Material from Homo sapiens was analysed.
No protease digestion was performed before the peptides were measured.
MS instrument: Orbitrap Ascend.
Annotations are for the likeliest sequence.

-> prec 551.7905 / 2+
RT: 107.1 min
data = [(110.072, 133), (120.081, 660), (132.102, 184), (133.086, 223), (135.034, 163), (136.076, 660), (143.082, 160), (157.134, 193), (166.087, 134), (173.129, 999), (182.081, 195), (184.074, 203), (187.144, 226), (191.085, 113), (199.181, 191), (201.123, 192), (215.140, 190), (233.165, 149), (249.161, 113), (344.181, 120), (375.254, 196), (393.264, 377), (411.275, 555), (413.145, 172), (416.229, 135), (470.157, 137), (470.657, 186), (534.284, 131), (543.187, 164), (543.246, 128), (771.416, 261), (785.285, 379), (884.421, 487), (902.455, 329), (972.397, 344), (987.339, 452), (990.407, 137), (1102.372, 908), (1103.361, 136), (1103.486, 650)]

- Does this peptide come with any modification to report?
  No, none.

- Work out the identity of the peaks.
  132.10 y1 | 416.23 y3 | 771.42 y6 | 902.46 y7 | 201.12 b2 | 173.13 a2 | 110.07 H immonium | 120.08 F immonium

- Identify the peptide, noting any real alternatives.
  SLMNIQHFL
Match confidence: good, 95%

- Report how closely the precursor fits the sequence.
  The m/z should be 551.7893 in theory, so the error is +2.1 ppm.

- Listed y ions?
  y1, y3, y6 and y7.